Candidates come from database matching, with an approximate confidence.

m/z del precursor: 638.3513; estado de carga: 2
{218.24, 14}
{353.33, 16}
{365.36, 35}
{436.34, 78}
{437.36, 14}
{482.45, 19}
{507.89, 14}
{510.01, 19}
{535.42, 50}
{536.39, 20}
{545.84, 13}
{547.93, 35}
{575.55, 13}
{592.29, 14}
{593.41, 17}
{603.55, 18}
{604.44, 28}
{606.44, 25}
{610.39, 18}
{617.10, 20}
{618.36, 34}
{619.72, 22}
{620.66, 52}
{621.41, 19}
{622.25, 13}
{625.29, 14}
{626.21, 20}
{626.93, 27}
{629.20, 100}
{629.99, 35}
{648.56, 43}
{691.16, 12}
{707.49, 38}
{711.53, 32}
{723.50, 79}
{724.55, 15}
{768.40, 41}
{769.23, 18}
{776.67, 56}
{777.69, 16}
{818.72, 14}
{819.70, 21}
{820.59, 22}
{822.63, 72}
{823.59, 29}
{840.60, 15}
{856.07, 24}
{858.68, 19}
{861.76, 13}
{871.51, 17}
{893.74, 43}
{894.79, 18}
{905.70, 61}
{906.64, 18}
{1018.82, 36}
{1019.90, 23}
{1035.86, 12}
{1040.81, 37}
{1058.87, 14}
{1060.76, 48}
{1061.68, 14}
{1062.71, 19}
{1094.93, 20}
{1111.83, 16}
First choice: EQLEQLVAFAK - high
Modifications: none
Formula: C58H94N14O18
Precursor error: +0.8 ppm
Intensity explained: 42%
Bonds covered: 8 of 10
Neutral mass: 1274.688 Da
Matched peaks:
218.24 → y2
365.36 → y3
436.34 → y4
535.42 → y5
648.56 → y6
776.67 → y7
905.70 → y8
1018.82 → y9
510.01 → y9²⁺
840.60 → b7
353.33 → b3-H2O
482.45 → b4-H2O
610.39 → b5-H2O
723.50 → b6-H2O
629.20 → precursor-H2O²⁺
437.36 → y4 M+1
536.39 → y5 M+1
724.55 → b6-H2O M+1
777.69 → y7 M+1
906.64 → y8 M+1
1019.90 → y9 M+1

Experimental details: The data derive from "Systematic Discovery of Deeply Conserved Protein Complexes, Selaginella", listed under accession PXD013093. Species of origin: Selaginella moellendorffii. Experimental condition: run type: fraction series; material: green tissue; extract: native protein extract, size exclusion chromatography; fraction: SEC fraction 06. The proteins had been digested by trypsin. Instrument | Orbitrap Fusion Lumos. Fragment tolerance: 0.5 m/z.